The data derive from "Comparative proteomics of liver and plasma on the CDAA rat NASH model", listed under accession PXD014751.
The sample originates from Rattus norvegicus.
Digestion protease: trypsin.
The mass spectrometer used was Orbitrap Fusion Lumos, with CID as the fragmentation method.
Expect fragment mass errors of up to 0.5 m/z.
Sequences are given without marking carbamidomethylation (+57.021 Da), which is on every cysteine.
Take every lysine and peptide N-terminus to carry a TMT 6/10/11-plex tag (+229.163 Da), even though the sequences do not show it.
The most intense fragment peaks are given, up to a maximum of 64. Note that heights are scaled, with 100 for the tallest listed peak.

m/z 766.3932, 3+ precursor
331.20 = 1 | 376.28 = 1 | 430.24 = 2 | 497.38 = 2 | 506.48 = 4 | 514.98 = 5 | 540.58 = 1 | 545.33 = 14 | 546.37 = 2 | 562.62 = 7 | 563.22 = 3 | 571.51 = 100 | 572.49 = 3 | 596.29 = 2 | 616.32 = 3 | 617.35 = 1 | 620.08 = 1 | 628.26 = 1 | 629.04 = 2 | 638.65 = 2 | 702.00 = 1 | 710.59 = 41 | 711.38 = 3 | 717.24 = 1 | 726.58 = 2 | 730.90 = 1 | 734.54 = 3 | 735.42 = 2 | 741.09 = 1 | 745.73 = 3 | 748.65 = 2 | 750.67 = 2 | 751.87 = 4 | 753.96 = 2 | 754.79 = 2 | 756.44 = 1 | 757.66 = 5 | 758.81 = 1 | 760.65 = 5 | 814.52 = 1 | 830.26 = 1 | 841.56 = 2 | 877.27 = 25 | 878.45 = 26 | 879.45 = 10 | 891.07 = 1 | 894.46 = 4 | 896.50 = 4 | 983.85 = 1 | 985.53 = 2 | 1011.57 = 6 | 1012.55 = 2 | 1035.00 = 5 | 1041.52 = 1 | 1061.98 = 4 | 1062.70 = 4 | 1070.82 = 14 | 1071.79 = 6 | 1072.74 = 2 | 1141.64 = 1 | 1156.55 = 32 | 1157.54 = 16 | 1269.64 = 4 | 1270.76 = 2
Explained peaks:
514.98 → y9^2+
545.33 → b3
546.37 → b3 isotope
571.51 → y10^2+
616.32 → b4
617.35 → b4 isotope
629.04 → y11^2+
710.59 → y12^2+
734.54 → b11^2+
753.96 → b12-H2O^2+
877.27 → y15^2+
878.45 → b6
879.45 → b6 isotope
1011.57 → y9-NH3
1012.55 → y9-NH3 isotope
1061.98 → b17^2+
1141.64 → y10
1156.55 → b8
1157.54 → b8 isotope
1269.64 → b9
1270.76 → b9 isotope
Ranking:
1. TVDAFDYDLPTGQISNRR | 0.99
Elemental formula: C97[13C]4H158N27[15N]O33
Calculated monoisotopic mass: 2296.1651 Da
Error: -3.2 ppm
Backbone bonds with an ion: 8 of 17
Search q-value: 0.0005
Neutral mass: 2296.158 Da